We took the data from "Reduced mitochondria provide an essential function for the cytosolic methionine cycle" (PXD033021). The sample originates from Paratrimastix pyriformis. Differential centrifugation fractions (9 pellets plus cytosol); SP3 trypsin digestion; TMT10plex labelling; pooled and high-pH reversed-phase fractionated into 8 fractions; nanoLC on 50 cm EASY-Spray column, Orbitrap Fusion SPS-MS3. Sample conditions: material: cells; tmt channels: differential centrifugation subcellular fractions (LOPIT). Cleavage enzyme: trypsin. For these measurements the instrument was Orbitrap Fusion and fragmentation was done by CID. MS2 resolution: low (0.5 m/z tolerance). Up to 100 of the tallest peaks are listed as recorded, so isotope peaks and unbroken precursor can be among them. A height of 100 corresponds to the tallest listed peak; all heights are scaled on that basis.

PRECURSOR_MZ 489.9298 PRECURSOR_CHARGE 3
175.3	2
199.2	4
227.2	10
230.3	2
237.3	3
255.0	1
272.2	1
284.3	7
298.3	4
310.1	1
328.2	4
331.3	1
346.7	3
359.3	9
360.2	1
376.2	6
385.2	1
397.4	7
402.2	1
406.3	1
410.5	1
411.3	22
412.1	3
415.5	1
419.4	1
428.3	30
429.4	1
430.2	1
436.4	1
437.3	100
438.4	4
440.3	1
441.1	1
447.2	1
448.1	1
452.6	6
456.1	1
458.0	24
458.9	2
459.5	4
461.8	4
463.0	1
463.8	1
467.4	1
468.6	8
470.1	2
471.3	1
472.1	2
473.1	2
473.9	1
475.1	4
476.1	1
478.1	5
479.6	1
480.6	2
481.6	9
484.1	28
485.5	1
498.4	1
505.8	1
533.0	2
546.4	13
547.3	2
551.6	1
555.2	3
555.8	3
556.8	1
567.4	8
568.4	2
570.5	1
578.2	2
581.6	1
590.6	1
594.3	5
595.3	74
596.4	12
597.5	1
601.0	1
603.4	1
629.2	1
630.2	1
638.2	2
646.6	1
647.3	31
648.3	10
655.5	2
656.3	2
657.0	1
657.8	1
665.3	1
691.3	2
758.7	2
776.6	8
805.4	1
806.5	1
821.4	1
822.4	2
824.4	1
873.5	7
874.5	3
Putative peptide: [TMT6plex]-Q[Deamidated]VHPETGISNR [confident, 98%]
Modifications: a TMT 6/10/11-plex tag on the N-terminus and deamidation on Q1 | Theoretical neutral mass: 1466.7680 Da | Precursor error: -0.3 ppm | Matched intensity: 65% | Cleavages seen: 6 of 10 | From protein: Histone H2B (PAPYR_3997, A0ABQ8UJD0) | Protein's organism: Paratrimastix pyriformis | Order taken from the database: V2-H3, G7-I8, S9-R11
Labelled peaks: 376.2 y3 | 546.4 y5 | 776.6 y7 | 873.5 y8 | 437.3 y8^2 | 359.3 b1 | 595.3 b3 | 298.3 b3^2 | 346.7 b4^2 | 411.3 b5^2 | 461.8 b6^2 | 428.3 y8-18^2 | 567.4 a3 | 647.3 y6 or b10^2 | 484.1 precursor-18^3 | 360.2 b1+i | 547.3 y5+i | 596.4 b3+i | 874.5 y8+i